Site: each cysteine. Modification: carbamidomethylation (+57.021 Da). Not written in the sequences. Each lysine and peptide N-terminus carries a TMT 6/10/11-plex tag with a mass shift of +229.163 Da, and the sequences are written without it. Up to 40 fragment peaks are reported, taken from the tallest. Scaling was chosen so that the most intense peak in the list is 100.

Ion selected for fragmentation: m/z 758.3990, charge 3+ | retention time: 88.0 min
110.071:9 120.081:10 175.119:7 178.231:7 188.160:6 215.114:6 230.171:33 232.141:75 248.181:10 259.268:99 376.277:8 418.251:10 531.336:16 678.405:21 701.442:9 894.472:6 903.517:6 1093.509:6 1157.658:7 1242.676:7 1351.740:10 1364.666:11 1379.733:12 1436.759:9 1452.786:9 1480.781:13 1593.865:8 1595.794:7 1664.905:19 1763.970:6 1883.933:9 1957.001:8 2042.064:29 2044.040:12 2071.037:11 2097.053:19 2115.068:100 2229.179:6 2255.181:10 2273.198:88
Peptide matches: no reliable match

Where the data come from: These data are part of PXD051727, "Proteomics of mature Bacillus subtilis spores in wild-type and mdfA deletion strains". The specimen is from Bacillus subtilis PY79. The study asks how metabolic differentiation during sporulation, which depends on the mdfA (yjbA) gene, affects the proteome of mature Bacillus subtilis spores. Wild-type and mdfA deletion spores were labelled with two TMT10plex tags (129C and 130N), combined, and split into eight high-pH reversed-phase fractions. Recorded for this sample: strain: PY79; material: mature spores; extract: high pH reversed-phase peptide fraction; fraction: 7. Digestion protease: trypsin. Which instrument? Orbitrap Fusion.